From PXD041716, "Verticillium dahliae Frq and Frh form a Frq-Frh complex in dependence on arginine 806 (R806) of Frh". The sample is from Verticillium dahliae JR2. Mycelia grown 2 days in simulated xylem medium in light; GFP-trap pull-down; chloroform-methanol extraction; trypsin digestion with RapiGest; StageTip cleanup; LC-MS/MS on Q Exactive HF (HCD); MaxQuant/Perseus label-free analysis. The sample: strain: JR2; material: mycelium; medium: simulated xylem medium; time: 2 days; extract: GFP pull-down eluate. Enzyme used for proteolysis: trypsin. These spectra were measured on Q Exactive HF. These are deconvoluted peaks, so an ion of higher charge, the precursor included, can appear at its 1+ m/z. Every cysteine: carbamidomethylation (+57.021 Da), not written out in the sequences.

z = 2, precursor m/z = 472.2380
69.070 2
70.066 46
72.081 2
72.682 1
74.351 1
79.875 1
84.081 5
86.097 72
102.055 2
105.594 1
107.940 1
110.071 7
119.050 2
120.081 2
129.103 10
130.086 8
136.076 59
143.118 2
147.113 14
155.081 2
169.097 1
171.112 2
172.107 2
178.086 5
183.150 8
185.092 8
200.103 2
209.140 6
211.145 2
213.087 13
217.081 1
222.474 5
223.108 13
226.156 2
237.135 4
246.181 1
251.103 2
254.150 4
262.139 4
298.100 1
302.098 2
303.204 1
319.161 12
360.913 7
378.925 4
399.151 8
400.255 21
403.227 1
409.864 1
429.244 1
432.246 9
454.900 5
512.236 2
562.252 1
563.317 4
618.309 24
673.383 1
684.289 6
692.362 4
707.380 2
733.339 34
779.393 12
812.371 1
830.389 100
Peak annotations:
ion	m/z
y1+	147.113
y2+	262.139
y3+	319.161
y4+	432.246
y6+	618.309
y7+	733.339
y8+	830.389
b2+	211.145
b5+	512.236
y1-H2O+	129.103
y1-NH3+	130.086
y8-H2O+	812.371
a2+	183.150
int(IG-CO)	143.118
int(IG)	171.112
int(PD-CO)	185.092
int(PD)	213.087
int(DGE)	302.098
int(PDGE)	399.151
immonium P	70.066
immonium K-NH3	84.081
immonium L/I	86.097
immonium E	102.055
First choice: IPDGEIGDK [almost certain]
Modifications: none
Formula: C40H66N10O16
Monoisotopic mass: 942.4658 Da
Mass error: -4.6 ppm
Bond coverage: 7 of 8
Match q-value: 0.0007
Protein: Eukaryotic translation initiation factor 5A (BJF96_g2494, A0A2J8CAU8)
Position in protein: 119-127